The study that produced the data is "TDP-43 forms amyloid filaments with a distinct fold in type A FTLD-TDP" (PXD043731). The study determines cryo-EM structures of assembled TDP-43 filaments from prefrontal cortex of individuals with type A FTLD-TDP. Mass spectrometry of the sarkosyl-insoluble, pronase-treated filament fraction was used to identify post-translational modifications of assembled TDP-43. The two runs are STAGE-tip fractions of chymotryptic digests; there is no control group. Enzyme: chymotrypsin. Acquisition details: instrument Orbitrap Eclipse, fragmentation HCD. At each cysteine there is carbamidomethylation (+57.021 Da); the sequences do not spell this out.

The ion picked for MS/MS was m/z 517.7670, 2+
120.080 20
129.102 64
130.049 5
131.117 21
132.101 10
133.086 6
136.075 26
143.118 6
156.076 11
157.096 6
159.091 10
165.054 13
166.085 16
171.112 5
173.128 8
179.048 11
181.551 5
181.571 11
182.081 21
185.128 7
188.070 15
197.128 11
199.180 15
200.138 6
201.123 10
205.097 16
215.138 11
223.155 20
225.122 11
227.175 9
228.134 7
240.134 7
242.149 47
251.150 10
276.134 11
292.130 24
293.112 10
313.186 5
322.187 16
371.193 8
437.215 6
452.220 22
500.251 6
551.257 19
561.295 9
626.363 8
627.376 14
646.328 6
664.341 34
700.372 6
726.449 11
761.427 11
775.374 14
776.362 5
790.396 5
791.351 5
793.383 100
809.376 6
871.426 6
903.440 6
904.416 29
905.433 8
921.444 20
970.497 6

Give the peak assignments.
[(120.080, "imm F"), (166.085, "y1"), (200.138, "int(LN-CO)"), (225.122, "b2-NH3"), (228.134, "int(LN)"), (242.149, "b2"), (276.134, "y4++"), (322.187, "y2"), (371.193, "b3"), (437.215, "y3"), (452.220, "y7-H2O++"), (551.257, "y4"), (646.328, "y5-H2O"), (664.341, "y5"), (775.374, "y6-H2O"), (776.362, "y6-NH3"), (793.383, "y6"), (903.440, "y7-H2O"), (904.416, "y7-NH3"), (921.444, "y7")]

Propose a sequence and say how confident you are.
LQELNDRF
Confidence: almost certain